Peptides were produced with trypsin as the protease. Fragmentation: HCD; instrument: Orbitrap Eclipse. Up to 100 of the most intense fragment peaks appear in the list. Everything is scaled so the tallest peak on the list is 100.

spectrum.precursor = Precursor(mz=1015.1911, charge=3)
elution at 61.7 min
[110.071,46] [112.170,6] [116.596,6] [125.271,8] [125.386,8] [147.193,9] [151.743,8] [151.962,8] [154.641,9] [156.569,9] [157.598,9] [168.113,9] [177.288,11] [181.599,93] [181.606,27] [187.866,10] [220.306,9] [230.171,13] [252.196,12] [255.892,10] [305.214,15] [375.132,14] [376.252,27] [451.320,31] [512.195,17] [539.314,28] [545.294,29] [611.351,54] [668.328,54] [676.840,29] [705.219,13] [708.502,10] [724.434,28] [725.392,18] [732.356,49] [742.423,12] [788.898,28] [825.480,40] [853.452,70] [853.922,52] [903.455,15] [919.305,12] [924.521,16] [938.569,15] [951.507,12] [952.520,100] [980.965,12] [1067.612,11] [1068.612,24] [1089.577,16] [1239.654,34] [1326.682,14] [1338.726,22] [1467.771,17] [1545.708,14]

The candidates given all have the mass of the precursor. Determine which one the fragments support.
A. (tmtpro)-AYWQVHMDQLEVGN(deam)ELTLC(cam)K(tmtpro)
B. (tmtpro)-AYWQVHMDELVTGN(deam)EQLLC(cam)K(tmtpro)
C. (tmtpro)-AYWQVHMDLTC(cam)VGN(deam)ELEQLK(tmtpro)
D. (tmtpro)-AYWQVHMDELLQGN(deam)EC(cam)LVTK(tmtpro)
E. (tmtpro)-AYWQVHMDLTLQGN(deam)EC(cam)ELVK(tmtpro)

A, (tmtpro)-AYWQVHMDQLEVGN(deam)ELTLC(cam)K(tmtpro).

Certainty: 0.95
Marked peaks: 952.520 -> b(5), 853.452 -> b(4), 611.351 -> y(2), 668.328 -> b(8)(2+), 732.356 -> b(9)(2+), 110.071 -> imm(H), 825.480 -> y(4), 1239.654 -> y(8), 451.320 -> y(1), 545.294 -> b(6)(2+), 539.314 -> b(2), 724.434 -> y(3), 788.898 -> b(10)(2+), 376.252 -> b(1), 1338.726 -> y(9), 725.392 -> b(3), 512.195 -> int HMDQ, 1467.771 -> y(10), 1089.577 -> b(6), 924.521 -> a(5), 305.214 -> tag ion, 938.569 -> y(5), 375.132 -> int MDQ, 1067.612 -> y(6)